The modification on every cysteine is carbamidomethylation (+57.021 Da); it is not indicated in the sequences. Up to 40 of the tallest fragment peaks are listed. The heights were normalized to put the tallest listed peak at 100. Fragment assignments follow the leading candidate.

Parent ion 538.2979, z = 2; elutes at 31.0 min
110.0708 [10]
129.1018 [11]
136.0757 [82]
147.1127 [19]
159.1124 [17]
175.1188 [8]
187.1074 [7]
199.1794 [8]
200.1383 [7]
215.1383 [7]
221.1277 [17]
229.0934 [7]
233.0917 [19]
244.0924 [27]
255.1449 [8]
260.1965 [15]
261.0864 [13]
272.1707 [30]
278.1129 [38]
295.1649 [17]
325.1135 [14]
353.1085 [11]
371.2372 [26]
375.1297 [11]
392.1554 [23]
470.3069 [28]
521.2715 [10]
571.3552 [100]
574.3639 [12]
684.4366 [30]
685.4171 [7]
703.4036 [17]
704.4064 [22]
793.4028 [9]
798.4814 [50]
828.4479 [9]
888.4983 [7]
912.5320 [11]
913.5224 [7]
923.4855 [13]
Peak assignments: 175.1188 is y1; 272.1707 is y2; 371.2372 is y3; 470.3069 is y4; 571.3552 is y5; 684.4366 is y6; 798.4814 is y7; 912.5320 is y8; 278.1129 is b2; 392.1554 is b3; 255.1449 is y2-NH3; 261.0864 is b2-NH3; 375.1297 is b3-NH3; 215.1383 is int(LT); 229.0934 is int(NN); 136.0757 is imm(Y)
Candidate sequences: {"YNNLTVVPR": "secure"}
PTMs: none; Theoretical neutral mass: 1074.5822 Da; Matched intensity: 60%; Residues whose order the peaks leave open: none

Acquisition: Recorded for this sample: run type: standard. Peptides were fragmented with HCD. These are synthetic peptides, not a digest.